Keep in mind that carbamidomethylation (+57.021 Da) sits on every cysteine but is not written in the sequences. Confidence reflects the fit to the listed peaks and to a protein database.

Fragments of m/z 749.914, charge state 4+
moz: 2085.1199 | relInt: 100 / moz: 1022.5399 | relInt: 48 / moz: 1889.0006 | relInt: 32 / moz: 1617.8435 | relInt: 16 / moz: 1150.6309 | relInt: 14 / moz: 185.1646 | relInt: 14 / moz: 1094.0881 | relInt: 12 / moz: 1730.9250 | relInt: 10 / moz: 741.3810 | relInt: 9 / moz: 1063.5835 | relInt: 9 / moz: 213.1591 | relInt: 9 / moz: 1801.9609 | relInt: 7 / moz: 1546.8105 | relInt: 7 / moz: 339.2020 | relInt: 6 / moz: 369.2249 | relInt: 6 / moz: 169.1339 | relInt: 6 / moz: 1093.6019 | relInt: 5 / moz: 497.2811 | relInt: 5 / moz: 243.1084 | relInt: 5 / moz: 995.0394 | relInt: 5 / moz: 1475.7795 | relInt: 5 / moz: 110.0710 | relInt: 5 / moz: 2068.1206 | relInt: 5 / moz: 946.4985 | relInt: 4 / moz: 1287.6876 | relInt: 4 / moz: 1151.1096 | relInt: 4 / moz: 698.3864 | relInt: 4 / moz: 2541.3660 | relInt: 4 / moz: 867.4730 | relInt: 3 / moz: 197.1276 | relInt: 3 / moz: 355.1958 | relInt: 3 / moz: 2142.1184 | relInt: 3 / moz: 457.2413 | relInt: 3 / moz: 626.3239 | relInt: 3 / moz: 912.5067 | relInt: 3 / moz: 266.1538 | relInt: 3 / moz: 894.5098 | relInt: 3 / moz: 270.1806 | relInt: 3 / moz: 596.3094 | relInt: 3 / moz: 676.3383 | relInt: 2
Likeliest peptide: VLGSVGGQLTPVSALAASTHKPWLEQPPR (0.99)
Mods: none
Molecular formula: C135H218N38O39
Bonds covered: 18 of 28
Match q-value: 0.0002
Order not shown by the fragments: V1-L2, S4-V5, G6-Q8, P11-V12, S18-T19, P22-L24, P27-R29
What each peak is: y19 at 2085.1199, y8 at 1022.5399, y17 at 1889.0006, y14 at 1617.8435, y9 at 1150.6309, a2 at 185.1646, y15 at 1730.9250, b2 at 213.1591, y16 at 1801.9609, y13 at 1546.8105, b4-H2O at 339.2020, y3 at 369.2249, int. PV-CO at 169.1339, y20++ at 1093.6019, y4 at 497.2811, int. GGQ at 243.1084, y12 at 1475.7795, imm(H) at 110.0710, y19-NH3 at 2068.1206, y10 at 1287.6876, b8 at 698.3864, y24 at 2541.3660, int. PV at 197.1276, int. PVSA at 355.1958, y5 at 626.3239, b10 at 912.5067, b10-H2O at 894.5098, b3 at 270.1806

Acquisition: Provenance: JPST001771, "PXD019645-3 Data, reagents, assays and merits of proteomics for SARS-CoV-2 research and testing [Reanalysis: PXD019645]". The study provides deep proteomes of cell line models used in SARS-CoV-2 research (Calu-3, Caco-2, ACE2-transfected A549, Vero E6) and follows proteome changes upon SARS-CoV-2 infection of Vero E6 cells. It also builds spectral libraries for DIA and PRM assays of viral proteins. Conditions of this sample: material: cells. The peptides result from digestion with trypsin. Recorded on Orbitrap Fusion Lumos.